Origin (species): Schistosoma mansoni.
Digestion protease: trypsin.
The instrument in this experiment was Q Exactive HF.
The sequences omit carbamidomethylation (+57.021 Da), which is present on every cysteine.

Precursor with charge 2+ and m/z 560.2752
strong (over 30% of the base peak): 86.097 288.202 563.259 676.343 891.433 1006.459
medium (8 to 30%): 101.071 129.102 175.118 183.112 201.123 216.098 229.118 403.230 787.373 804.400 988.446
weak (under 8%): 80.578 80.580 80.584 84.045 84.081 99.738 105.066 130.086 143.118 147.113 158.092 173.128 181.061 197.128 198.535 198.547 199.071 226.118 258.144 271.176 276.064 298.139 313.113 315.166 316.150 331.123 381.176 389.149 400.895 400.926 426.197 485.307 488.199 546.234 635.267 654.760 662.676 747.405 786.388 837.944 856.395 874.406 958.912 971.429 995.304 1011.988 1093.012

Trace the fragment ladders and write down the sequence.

Given a precursor m/z of 560.2752 and a charge of 2+, the neutral mass equals 1118.536 Da.

The y-ion series, read from the C-terminus, with a start of 19.018 (water plus a proton):
y1 175.118: +156.100 = R
y2 288.202: +113.084 = L/I
y3 403.230: +115.028 = D
y4 563.259: +160.029 = C(+57.02)
y5 676.343: +113.084 = L/I
y6 804.400: +128.057 = Q
y7 891.433: +87.033 = S
y8 1006.459: +115.026 = D
Final y -> MH+: 113.08 = L/I

The b ladder begins at 1.007 (a proton) and is read from the N-terminus:
b2 229.118: +228.111 = a gap that fits D + L/I, or E + V, or M + P (order open)
b3 316.150: +87.032 = S

The assignment is IDSQICDLR, and calculation gives its mass as 1118.539 Da. The steps do not tell L from I, so the letters chosen there are not shown by the ladders.

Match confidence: very strong, 99%
Annotation: {"175.118": "y1", "288.202": "y2", "403.230": "y3", "563.259": "y4", "676.343": "y5", "804.400": "y6", "891.433": "y7", "1006.459": "y8", "229.118": "b2", "316.150": "b3", "158.092": "y1-NH3", "271.176": "y2-NH3", "546.234": "y4-NH3", "786.388": "y6-H2O", "787.373": "y6-NH3", "874.406": "y7-NH3", "988.446": "y8-H2O", "298.139": "b3-H2O", "426.197": "b4-H2O", "201.123": "a2", "216.098": "internal SQ", "276.064": "internal CD", "313.113": "internal DSQ-H2O", "331.123": "internal DSQ", "389.149": "internal ICD", "84.045": "immonium Q-NH3", "86.097": "immonium L/I", "101.071": "immonium Q"}